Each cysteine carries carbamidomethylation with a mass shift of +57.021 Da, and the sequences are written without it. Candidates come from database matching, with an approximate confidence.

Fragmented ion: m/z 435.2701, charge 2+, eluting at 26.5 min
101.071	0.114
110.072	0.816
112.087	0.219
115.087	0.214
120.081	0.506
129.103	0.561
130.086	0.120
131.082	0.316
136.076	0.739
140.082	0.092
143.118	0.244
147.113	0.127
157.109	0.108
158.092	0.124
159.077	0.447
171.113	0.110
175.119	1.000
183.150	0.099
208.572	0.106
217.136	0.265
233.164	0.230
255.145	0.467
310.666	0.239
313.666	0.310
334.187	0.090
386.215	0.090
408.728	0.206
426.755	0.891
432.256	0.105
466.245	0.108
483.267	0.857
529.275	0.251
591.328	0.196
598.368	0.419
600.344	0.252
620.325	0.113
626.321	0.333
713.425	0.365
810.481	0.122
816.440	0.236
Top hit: RLSLQPR (firm, 98%)
Mass error: +1.6 ppm
Intensity explained: 32%
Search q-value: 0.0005
Taxon: Homo sapiens
Residues the ladder does not order: S3-Q5
Assignments:
101.071	0.114 (imm. Q)
110.072	0.816 (none)
112.087	0.219 (imm. R-NH3)
115.087	0.214 (none)
120.081	0.506 (none)
129.103	0.561 (none)
130.086	0.120 (none)
131.082	0.316 (none)
136.076	0.739 (none)
140.082	0.092 (none)
143.118	0.244 (none)
147.113	0.127 (none)
157.109	0.108 (y1-H2O)
158.092	0.124 (y1-NH3)
159.077	0.447 (none)
171.113	0.110 (none)
175.119	1.000 (y1)
183.150	0.099 (none)
208.572	0.106 (none)
217.136	0.265 (none)
233.164	0.230 (none)
255.145	0.467 (y2-NH3)
310.666	0.239 (none)
313.666	0.310 (none)
334.187	0.090 (none)
386.215	0.090 (none)
408.728	0.206 (none)
426.755	0.891 (precursor-NH3++)
432.256	0.105 (none)
466.245	0.108 (none)
483.267	0.857 (none)
529.275	0.251 (none)
591.328	0.196 (none)
598.368	0.419 (b5)
600.344	0.252 (y5)
620.325	0.113 (none)
626.321	0.333 (none)
713.425	0.365 (y6)
810.481	0.122 (none)
816.440	0.236 (none)

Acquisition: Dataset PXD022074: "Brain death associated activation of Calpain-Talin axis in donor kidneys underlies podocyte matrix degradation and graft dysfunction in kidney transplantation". Material from Homo sapiens was analysed. Enzyme: trypsin. Measurements were performed with Q Exactive HF as the instrument.